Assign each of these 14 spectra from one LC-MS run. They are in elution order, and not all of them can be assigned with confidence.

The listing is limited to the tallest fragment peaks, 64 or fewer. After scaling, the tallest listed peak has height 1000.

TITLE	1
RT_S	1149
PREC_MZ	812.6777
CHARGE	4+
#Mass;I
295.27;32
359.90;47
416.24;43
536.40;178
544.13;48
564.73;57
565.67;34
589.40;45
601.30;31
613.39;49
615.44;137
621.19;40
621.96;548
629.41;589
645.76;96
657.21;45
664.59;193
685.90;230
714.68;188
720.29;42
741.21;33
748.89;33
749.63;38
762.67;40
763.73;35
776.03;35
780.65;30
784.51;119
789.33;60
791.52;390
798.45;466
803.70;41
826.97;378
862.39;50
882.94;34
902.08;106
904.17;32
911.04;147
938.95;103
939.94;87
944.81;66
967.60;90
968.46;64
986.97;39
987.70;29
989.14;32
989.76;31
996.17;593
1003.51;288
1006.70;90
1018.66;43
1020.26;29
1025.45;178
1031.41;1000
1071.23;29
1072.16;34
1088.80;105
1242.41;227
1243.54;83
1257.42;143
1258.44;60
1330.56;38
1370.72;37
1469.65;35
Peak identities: 589.40 (y3), 904.17 (y6), 1242.41 (y10), 621.96 (y10++), 657.21 (y11++), 749.63 (y13++), 862.39 (y16++), 911.04 (y17++), 996.17 (y19++), 664.59 (y19+++), 944.81 (y25+++), 416.24 (b2), 544.13 (b3), 601.30 (b4), 536.40 (b6++), 564.73 (b7++), 1257.42 (b8), 629.41 (b8++), 714.68 (b10++), 762.67 (b11++), 967.60 (b16++), 1003.51 (b17++), 1025.45 (b26+++), 685.90 (b9++ or y12++), 798.45 (y14++ or b12++), 826.97 (y15++ or b13++), 902.08 (y24+++ or y17-H2O++), 1088.80 (y21++ or b19++), 1243.54 (y10 isotope), 1258.44 (b8 isotope)
Putative peptide: (+229.16)-GEQGP(+15.99)K(+229.16)GEP(+15.99)GPAGPQGAP(+15.99)GPAGEEGK(+229.16)R
How sure: possible, 60%
Other candidates: (+229.16)-GEQGP(+15.99)K(+229.16)GEP(+15.99)GPAGPQGAPGP(+15.99)AGEEGK(+229.16)R (unlikely, 5%)

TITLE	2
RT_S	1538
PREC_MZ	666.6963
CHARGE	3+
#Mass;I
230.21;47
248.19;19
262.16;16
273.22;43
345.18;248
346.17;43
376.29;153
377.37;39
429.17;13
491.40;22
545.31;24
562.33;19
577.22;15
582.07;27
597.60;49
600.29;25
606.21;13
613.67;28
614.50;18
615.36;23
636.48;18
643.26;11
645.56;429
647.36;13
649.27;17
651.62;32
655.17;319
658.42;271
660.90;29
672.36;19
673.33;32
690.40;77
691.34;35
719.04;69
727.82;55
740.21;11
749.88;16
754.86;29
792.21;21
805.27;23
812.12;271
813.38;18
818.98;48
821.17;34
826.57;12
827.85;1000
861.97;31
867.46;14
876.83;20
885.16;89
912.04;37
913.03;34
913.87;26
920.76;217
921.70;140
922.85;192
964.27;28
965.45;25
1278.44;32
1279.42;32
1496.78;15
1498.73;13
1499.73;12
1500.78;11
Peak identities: 376.29 (y1), 491.40 (y2), 690.40 (y4), 805.27 (y5), 582.07 (y6++), 792.21 (y9++), 827.85 (y10++), 345.18 (b1), 597.60 (b6++), 655.17 (b7++), 812.12 (b10++), 660.90 (prec-H2O+++), 377.37 (y1 isotope), 691.34 (y4 isotope)
Putative peptide: (+229.16)-N(+0.98)AEQYK(+229.16)DQADK(+229.16)
How sure: probable, 95%

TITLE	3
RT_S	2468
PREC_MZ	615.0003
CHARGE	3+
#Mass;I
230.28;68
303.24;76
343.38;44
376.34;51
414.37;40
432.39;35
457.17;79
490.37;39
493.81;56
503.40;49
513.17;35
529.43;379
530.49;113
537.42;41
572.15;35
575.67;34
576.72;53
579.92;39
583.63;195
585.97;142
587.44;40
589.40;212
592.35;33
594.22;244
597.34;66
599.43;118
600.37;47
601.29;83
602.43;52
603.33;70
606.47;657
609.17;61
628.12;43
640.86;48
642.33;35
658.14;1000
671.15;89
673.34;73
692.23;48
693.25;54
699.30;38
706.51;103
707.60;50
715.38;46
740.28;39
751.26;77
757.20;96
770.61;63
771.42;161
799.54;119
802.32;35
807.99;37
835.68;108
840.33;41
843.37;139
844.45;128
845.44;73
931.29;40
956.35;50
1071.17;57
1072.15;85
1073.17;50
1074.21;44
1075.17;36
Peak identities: 303.24 (y3), 503.40 (y5), 673.34 (y7), 802.32 (y8), 658.14 (y13++), 715.38 (y14++), 343.38 (b1), 529.43 (b3), 699.30 (b5), 585.97 (b9++), 671.15 (b11++), 799.54 (b14++), 706.51 (b12++ or y14-H2O++), 530.49 (b3 isotope)
Putative peptide: (+229.16)-LAN(+0.98)GLGREEAVAEGAR
How sure: confident, 98%

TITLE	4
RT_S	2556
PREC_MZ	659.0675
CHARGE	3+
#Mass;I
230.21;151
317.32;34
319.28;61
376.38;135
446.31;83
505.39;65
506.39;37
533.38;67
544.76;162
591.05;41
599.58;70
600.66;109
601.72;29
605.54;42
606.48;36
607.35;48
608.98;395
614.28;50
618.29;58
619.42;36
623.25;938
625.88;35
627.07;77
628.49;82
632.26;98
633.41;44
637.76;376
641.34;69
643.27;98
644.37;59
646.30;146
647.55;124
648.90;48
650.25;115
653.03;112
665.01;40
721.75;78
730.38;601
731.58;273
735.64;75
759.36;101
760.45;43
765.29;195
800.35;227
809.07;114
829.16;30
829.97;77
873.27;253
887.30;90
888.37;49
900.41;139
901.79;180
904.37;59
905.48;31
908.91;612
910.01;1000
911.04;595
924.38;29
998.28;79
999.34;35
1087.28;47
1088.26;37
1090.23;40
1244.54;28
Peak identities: 376.38 (y1), 730.38 (y4), 544.76 (y5++), 665.01 (y7++), 721.75 (y8++), 765.29 (y9++), 446.31 (b2), 533.38 (b3), 646.30 (b4), 759.36 (b5), 887.30 (b6), 1244.54 (b7), 623.25 (b7++), 735.64 (b9++), 800.35 (b10++), 653.03 (prec-H2O+++), 760.45 (b5 isotope), 888.37 (b6 isotope)
Putative peptide: (+229.16)-SESLIQK(+229.16)PQEK(+229.16) as its M+1 isotope
How sure: probable, 95%

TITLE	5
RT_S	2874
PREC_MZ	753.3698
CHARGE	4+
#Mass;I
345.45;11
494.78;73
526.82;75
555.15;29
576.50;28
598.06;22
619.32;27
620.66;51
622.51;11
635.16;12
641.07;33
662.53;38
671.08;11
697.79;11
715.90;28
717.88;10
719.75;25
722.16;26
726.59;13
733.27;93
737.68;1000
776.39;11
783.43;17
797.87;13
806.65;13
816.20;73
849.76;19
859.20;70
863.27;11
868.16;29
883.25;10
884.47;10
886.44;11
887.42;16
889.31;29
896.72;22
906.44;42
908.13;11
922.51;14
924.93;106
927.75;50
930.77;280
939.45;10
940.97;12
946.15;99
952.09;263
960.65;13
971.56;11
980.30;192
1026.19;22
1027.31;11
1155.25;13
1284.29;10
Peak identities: 889.31 (y17+++), 980.30 (b12++), 946.15 (b17+++)
Putative peptide: (+229.16)-DFQYNEEEMK(+229.16)ADK(+229.16)EEM(+15.99)NR as its M+1 isotope
How sure: probable, 95%

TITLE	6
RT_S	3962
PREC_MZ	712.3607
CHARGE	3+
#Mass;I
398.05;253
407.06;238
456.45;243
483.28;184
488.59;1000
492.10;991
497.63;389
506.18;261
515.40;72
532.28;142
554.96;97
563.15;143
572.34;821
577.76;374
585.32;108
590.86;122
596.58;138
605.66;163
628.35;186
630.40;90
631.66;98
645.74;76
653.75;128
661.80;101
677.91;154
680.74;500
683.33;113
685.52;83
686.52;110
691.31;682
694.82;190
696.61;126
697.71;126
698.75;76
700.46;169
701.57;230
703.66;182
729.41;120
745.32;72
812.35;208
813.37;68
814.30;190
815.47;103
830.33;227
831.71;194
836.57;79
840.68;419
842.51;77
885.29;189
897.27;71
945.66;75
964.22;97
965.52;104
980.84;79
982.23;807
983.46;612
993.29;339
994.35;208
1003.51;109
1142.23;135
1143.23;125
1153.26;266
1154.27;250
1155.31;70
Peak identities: 585.32 (y5), 814.30 (y7), 885.29 (y8), 982.23 (y9), 492.10 (y9++), 1142.23 (y10), 703.66 (y12++), 515.40 (b3), 628.35 (b4), 729.41 (b5), 830.33 (b6), 993.29 (b7), 1153.26 (b8), 577.76 (b8++), 840.68 (b13++), 945.66 (b15++), 980.84 (b16++), 745.32 (y13-H2O++), 398.05 (b2-H2O), 812.35 (b6-H2O), 813.37 (b6-H2O isotope), 815.47 (y7 isotope), 994.35 (b7 isotope)
Putative peptide: (+229.16)-GEVITTYC(+57.02)PANN(+0.98)EPIAR
How sure: probable, 95%

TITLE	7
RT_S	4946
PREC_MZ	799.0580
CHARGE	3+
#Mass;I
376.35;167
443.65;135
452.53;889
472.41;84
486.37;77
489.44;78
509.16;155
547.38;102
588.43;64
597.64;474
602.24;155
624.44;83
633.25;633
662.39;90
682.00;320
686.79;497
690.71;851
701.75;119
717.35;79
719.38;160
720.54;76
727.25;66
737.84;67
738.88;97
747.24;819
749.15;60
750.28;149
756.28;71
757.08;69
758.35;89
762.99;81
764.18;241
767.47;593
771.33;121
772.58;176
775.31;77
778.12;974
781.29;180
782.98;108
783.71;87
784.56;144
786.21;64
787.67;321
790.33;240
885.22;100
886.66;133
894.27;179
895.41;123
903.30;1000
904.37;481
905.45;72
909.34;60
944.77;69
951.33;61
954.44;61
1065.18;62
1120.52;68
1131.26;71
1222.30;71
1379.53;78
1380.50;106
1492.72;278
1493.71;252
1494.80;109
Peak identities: 376.35 (y1), 547.38 (y3), 662.39 (y4), 719.38 (y5), 903.30 (y7), 452.53 (y7++), 602.24 (y10++), 894.27 (b5), 951.33 (b6), 633.25 (b9++), 1379.53 (b10), 690.71 (b10++), 1492.72 (b11), 737.84 (b11-H2O++), 472.41 (b2 or y2-H2O), 747.24 (b4 or b11++), 720.54 (y5 isotope), 895.41 (b5 isotope), 904.37 (y7 isotope), 1493.71 (b11 isotope)
Putative peptide: (+229.16)-EIC(+57.02)DFGNQADLPSGN(+0.98)GNK(+229.16)
How sure: probable, 95%

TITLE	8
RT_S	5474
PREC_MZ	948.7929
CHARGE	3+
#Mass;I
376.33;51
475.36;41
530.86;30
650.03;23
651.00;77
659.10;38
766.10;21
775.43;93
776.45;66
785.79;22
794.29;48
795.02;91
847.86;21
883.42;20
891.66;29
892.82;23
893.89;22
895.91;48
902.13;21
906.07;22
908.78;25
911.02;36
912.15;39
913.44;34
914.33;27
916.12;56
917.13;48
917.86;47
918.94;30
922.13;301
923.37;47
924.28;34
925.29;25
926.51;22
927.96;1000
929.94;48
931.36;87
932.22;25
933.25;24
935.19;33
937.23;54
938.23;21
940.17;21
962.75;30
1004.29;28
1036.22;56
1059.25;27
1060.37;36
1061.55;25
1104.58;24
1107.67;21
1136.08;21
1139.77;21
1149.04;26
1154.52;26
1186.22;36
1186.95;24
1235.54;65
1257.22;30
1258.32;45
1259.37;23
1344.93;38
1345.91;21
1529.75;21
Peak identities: 376.33 (y1), 475.36 (y2), 1060.37 (y7), 795.02 (y12++), 1154.52 (y19++), 1136.08 (b18++), 1061.55 (y7 isotope)
Putative peptide: (+229.16)-FC(+57.02)NIM(+15.99)GSSNGVDQEHFSN(+0.98)VVK(+229.16)
How sure: possible, 55%
Other candidates: (+229.16)-FC(+57.02)NIM(+15.99)GSSN(+0.98)GVDQEHFSNVVK(+229.16) (unlikely, 20%)

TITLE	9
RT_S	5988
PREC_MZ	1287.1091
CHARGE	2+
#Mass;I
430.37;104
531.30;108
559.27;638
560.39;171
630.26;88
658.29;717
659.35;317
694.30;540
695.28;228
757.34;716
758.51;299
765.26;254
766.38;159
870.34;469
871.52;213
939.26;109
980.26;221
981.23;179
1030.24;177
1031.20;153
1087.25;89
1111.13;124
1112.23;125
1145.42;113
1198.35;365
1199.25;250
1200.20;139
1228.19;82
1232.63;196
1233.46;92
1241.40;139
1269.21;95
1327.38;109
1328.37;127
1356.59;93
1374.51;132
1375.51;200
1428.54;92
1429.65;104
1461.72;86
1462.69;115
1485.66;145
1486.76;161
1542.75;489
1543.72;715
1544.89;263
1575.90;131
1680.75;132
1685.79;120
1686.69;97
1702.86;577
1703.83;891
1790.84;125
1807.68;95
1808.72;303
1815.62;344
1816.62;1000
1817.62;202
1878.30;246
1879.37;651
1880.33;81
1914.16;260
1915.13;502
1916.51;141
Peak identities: 694.30 (y5), 765.26 (y6), 980.26 (y8), 1198.35 (y10), 1327.38 (y11), 1428.54 (y12), 1485.66 (y13), 1542.75 (y14), 1702.86 (y15), 1815.62 (y16), 430.37 (b2), 559.27 (b3), 658.29 (b4), 757.34 (b5), 870.34 (b6), 1030.24 (b7), 1374.51 (b11), 1461.72 (b12), 1807.68 (b15), 1356.59 (b11-H2O), 1790.84 (b15-NH3), 531.30 (a3), 630.26 (a4), 560.39 (b3 isotope), 659.35 (b4 isotope), 695.28 (y5 isotope), 758.51 (b5 isotope), 766.38 (y6 isotope), 871.52 (b6 isotope), 1199.25 (y10 isotope), 1486.76 (y13 isotope)
Putative peptide: (+229.16)-EAEVVLC(+57.02)GGTESMSQAPYC(+57.02)VR as its M+1 isotope
How sure: confident, 99%

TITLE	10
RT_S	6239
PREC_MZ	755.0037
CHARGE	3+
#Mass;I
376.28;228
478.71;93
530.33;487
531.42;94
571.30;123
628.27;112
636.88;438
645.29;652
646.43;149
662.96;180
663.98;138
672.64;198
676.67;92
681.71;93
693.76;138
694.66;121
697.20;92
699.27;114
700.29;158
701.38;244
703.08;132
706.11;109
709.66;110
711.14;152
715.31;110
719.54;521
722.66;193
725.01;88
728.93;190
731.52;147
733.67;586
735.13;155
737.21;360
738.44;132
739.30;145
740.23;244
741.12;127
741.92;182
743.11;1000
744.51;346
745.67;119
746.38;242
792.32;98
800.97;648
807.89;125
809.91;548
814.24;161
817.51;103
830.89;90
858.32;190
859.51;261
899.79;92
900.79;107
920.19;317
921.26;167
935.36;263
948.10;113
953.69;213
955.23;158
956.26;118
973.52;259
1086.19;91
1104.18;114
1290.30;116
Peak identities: 530.33 (y4), 645.29 (y5), 859.51 (y7), 973.52 (y8), 672.64 (y11++), 703.08 (b9++), 636.88 (b8-H2O++), 744.51 (b10-H2O++), 628.27 (y5-NH3 or b3-H2O)
Putative peptide: (+229.16)-WN(+0.98)DNC(+57.02)PSWNTIDPEER
How sure: possible, 50%

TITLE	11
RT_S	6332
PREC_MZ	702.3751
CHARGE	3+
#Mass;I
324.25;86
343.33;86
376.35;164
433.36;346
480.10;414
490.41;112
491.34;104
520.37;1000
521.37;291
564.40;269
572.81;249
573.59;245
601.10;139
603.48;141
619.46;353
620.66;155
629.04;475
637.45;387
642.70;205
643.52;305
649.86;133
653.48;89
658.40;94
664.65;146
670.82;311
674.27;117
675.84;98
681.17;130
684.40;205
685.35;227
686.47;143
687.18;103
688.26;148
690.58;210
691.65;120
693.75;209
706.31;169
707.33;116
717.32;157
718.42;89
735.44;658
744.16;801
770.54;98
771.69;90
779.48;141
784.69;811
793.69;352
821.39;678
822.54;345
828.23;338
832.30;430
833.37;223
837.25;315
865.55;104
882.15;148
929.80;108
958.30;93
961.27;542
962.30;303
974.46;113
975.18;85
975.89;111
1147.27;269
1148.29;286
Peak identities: 376.35 (y1), 433.36 (y2), 520.37 (y3), 619.46 (y4), 706.31 (y5), 821.39 (y6), 958.30 (y7), 480.10 (y7++), 572.81 (y8++), 637.45 (y9++), 882.15 (y13++), 343.33 (b1), 490.41 (b2), 603.48 (b3), 717.32 (b4), 832.30 (b5), 961.27 (b6), 642.70 (b8++), 744.16 (b10++), 793.69 (b11++), 837.25 (b12++), 865.55 (b13++), 688.26 (y5-H2O), 521.37 (y3 isotope), 620.66 (y4 isotope), 718.42 (b4 isotope), 822.54 (y6 isotope), 833.37 (b5 isotope), 962.30 (b6 isotope)
Putative peptide: (+229.16)-IFINN(+0.98)EWHDSVSGK(+229.16)
How sure: probable, 85%
Other candidates: (+229.16)-IFIN(+0.98)NEWHDSVSGK(+229.16) (unlikely, 15%)

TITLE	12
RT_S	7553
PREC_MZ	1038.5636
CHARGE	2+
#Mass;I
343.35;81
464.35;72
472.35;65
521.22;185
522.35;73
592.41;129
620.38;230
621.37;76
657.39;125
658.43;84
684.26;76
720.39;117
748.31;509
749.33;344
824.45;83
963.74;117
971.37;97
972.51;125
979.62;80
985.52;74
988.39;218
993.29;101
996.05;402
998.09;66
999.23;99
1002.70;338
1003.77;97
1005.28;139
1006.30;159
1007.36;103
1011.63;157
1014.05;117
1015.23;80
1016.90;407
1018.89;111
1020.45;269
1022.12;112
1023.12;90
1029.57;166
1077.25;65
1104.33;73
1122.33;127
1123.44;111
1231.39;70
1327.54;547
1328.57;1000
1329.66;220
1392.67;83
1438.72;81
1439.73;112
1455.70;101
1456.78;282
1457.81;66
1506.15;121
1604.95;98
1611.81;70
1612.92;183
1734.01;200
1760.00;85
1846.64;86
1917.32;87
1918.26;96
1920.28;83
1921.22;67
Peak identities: 343.35 (y3), 472.35 (y4), 684.26 (y6), 971.37 (y9), 1327.54 (y12), 1456.78 (y13), 1612.92 (y15), 1760.00 (y16), 464.35 (b2), 521.22 (b3), 620.38 (b4), 1006.30 (b7), 1392.67 (b11), 1604.95 (b13), 1734.01 (b14), 1438.72 (y13-H2O), 1439.73 (y13-NH3), 988.39 (b7-H2O), 592.41 (a4), 1029.57 (prec-H2O++), 522.35 (b3 isotope), 621.37 (b4 isotope), 1007.36 (b7 isotope), 1457.81 (y13 isotope)
Putative peptide: (+229.16)-SFGVQ(+0.98)PC(+57.02)VSTVLVEPAR
How sure: likely, 70%
Other candidates: (+229.16)-SFGVQPC(+57.02)VSTVLVEPAR as its M+1 isotope (unlikely, 20%)

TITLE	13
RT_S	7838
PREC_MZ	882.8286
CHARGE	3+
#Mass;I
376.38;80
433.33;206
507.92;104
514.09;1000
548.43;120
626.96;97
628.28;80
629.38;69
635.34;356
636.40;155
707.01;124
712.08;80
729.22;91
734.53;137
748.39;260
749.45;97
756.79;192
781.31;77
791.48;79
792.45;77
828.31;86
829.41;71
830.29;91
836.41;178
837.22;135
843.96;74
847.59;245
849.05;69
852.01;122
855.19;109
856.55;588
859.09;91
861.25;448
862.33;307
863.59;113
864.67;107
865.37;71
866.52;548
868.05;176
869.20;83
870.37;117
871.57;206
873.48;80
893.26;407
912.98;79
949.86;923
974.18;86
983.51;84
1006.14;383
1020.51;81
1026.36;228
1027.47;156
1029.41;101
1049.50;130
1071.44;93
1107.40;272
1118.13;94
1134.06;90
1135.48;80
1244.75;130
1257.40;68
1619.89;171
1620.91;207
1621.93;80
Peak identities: 376.38 (y1), 433.33 (y2), 548.43 (y3), 635.34 (y4), 748.39 (y5), 861.25 (y6), 1619.89 (y12), 868.05 (y13++), 514.09 (b5++), 626.96 (b7++), 756.79 (b9++), 836.41 (b10++), 893.26 (b11++), 949.86 (b12++), 1006.14 (b13++), 1049.50 (b14++), 1107.40 (b15++), 1135.48 (b16++), 859.09 (y13-H2O++), 636.40 (y4 isotope), 749.45 (y5 isotope), 862.33 (y6 isotope), 1620.91 (y12 isotope)
Putative peptide: (+229.16)-NK(+229.16)PLDPEMQC(+57.02)LLLSDGK(+229.16) as its M+1 isotope
How sure: confident, 99%

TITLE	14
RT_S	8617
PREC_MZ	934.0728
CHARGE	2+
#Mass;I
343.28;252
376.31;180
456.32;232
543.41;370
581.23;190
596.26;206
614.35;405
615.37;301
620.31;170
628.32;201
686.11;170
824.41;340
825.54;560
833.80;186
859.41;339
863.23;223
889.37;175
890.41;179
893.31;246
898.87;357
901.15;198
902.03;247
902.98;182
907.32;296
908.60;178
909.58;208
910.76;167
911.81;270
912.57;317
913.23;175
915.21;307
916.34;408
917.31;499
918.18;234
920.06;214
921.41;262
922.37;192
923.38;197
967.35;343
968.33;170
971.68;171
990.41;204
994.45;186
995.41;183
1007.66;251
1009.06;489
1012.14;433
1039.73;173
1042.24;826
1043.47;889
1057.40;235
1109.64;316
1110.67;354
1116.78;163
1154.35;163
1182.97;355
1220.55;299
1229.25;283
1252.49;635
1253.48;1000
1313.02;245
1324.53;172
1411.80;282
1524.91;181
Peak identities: 376.31 (y1), 1042.24 (y7), 1252.49 (y9), 343.28 (b1), 456.32 (b2), 543.41 (b3), 614.35 (b4), 824.41 (b6), 921.41 (b7), 596.26 (b4-H2O), 922.37 (b7 isotope)
Putative peptide: (+229.16)-IISAPLPPEELTK(+229.16) as its M+1 isotope
How sure: possible, 60%

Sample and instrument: Organism of origin: Homo sapiens. Sample details: run type: fraction series; material: hiPSC-derived pancreatic endocrine cells and adult pancreatic islets (mixed in TMT pool); extract: basic pH reversed-phase peptide fraction. Proteins were cut into peptides with trypsin. Acquisition: CID on Orbitrap Fusion. The fragment scans are low resolution (about ±0.5 m/z).